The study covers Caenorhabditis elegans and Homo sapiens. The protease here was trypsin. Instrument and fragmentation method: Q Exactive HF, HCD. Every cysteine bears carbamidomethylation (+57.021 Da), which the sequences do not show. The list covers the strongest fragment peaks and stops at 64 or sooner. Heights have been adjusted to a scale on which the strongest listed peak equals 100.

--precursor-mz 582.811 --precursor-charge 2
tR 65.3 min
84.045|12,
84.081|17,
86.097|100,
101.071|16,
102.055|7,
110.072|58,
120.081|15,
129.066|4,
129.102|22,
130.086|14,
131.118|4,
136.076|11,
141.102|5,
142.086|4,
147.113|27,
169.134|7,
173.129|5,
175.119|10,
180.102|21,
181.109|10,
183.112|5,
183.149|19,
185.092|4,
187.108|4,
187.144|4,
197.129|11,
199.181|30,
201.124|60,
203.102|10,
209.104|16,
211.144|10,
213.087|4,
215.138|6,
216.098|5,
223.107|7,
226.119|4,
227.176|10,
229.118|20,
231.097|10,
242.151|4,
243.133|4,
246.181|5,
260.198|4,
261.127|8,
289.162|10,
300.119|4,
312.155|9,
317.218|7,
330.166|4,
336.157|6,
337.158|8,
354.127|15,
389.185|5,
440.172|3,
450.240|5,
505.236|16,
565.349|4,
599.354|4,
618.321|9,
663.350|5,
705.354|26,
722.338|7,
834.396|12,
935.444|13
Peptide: IM[Oxidation]QINVGM[Oxidation]VK [99%]
Theoretical neutral mass: 1163.6043 Da | Intensity explained: 31% | Cleavages seen: 6 of 9 | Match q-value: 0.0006 | Protein: Sensory neuron membrane protein 2 (scav-3, Q9XTT3) | Residues: 427-436
Labelled peaks:
- Imm-Q-NH3, 84.05
- Imm-K-NH3, 84.08
- Imm-L/I, 86.10
- Imm-Q, 101.07
- y1-H2O+, 129.10
- y1-NH3+, 130.09
- y1+, 147.11
- b2-CH4SO+, 197.13
- y2+, 246.18
- b2+, 261.13
- b3+, 389.19
- y4+, 450.24
- y6-CH4SO+, 599.35
- y6+, 663.35